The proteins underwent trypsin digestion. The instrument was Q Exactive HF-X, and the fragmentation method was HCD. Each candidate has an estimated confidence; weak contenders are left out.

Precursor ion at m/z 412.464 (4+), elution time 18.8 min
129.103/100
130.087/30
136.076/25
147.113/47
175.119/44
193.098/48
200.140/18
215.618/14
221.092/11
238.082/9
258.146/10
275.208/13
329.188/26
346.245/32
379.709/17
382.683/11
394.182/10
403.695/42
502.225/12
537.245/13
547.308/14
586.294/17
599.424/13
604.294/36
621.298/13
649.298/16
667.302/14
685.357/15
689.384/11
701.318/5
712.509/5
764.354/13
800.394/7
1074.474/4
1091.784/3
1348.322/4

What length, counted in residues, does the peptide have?
The peptide has 15 residues.

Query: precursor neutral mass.
1645.827 Da, found by subtracting 1.00728 from the m/z and multiplying the difference by 4.

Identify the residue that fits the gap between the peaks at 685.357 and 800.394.
They sit 115.037 apart, and that matches aspartate (D) (residue mass 115.027).

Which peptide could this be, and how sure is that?
- RKGDEVDGTDEVAKK (high, 99%)

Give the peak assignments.
129.103 = y1-H2O, 147.113 = y1, 346.245 = y3, 130.087 = y1-NH3, 586.294 = b5, 685.357 = b6, 537.245 = b10²⁺, 275.208 = y2, 689.384 = y6, 800.394 = b7

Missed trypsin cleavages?
3 in total, after R1, K2 and K14.

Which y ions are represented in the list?
y1, y2, y3 and y6.

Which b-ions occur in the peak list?
b5, b6, b7 and b10.